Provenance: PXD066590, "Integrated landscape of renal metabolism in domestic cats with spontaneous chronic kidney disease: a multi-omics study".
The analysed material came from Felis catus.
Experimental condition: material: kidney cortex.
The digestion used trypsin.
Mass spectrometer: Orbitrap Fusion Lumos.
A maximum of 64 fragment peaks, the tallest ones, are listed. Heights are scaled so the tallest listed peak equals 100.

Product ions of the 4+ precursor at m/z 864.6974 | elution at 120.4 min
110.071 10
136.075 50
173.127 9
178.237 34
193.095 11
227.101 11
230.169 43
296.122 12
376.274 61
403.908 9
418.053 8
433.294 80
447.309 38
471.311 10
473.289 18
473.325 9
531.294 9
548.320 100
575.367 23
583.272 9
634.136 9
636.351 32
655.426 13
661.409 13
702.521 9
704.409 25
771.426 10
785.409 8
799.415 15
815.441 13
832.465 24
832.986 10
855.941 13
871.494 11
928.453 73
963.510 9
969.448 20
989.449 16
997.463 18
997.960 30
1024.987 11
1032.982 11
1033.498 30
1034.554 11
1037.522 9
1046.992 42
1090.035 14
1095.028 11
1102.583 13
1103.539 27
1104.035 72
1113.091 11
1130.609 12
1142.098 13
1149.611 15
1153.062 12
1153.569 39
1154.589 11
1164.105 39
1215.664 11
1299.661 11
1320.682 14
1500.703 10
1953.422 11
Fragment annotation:
376.274 → y_1
433.294 → y_2
548.320 → y_3
661.409 → y_4
832.465 → y_6
473.289 → b_3
636.351 → b_4
799.415 → b_5
928.453 → b_6
997.463 → b_16^2
1046.992 → b_17^2
1103.539 → b_18^2
1153.062 → b_19^2
531.294 → y_3-NH3
815.441 → y_6-NH3
1095.028 → b_18-NH3^2
227.101 → int EP
110.071 → imm. H
136.075 → imm. Y
230.169 → cleaved tag
997.960 → b_16^2 iso1
Candidate sequences:
- [TMT6plex]-SGVYYEPAC[Carbamidomethyl]TQTVNHGVLVVGYGNLN[Deamidated]GK[TMT6plex] [0.90]
PTMs: a TMT 6/10/11-plex tag on the N-terminus, carbamidomethylation on C9, deamidation on N26 and a TMT 6/10/11-plex tag on K28 | Elemental formula: C148[13C]8H241N37[15N]2O47S | Precursor error: +0.2 ppm | Matched intensity: 50% | Backbone bonds with an ion: 13 of 27 | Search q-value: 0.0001 | Protein match: Cathepsin S (CTSS, A0ABI7ZVM4) | Protein positions: 276-303 | Organism: Felis catus | Precursor neutral mass: 3454.760 Da